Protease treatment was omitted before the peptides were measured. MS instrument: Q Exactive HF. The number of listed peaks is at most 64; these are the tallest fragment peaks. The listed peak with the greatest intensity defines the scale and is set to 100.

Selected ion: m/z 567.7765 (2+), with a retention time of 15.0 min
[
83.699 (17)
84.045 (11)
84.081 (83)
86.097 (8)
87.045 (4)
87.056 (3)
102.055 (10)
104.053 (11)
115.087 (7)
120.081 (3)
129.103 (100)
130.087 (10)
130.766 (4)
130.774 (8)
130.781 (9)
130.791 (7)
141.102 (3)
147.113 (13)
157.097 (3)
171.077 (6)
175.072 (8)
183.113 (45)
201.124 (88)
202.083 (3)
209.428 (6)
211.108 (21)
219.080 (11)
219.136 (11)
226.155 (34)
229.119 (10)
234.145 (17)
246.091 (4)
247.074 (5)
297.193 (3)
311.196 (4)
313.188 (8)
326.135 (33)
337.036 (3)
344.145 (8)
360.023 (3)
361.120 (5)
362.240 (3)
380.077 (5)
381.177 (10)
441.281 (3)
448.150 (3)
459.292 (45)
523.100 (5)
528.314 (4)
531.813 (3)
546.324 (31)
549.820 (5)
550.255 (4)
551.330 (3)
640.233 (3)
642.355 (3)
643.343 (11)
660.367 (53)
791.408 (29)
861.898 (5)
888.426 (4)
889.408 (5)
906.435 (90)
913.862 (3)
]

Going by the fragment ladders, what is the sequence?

The precursor at m/z 567.7765, charge 2+, has a neutral mass of 1133.538 Da.

y ions read from the C-terminal end; the starting point is water plus a proton (19.018):
y1 147.113: +128.095 = K
y2 234.145: +87.032 = S
y3 362.240: +128.095 = K
y4 459.292: +97.052 = P
y5 546.324: +87.032 = S
y6 660.367: +114.043 = N
y7 791.408: +131.041 = M
y8 906.435: +115.027 = D
What is left from the last y ion to MH+: 228.11 = perhaps D + L/I, or E + V, or M + P (order unknown)

The b series is read from the N-terminus and starts from a proton (1.007):
b2 229.119: +228.112 = perhaps D + L/I, or E + V, or M + P (order unknown)
b3 344.145: +115.026 = D

Together the steps give <228.112>DMNSPKSK, with each open stretch written as its mass.

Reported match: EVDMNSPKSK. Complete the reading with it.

EV accounts for the 228.112 gap (calc. 228.111).
The whole peptide comes to 1133.539 Da, against 1133.538 measured.

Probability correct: 0.99
Fragment annotation: 84.045 is imm. E-H2O; 84.081 is imm. K-NH3; 87.056 is imm. N; 102.055 is a1; 104.053 is imm. M; 129.103 is y1-H2O; 130.087 is y1-NH3; 147.113 is y1; 201.124 is a2; 202.083 is int. NS; 211.108 is b2-H2O; 219.080 is int. DM-CO; 226.155 is int. PK; 229.119 is b2; 234.145 is y2; 246.091 is int. MN; 247.074 is int. DM; 313.188 is int. SPK; 326.135 is b3-H2O; 344.145 is b3; 361.120 is int. DMN; 362.240 is y3; 441.281 is y4-H2O; 448.150 is int. DMNS; 459.292 is y4; 528.314 is y5-H2O; 546.324 is y5; 642.355 is y6-H2O; 643.343 is y6-NH3; 660.367 is y6; 791.408 is y7; 888.426 is y8-H2O; 889.408 is y8-NH3; 906.435 is y8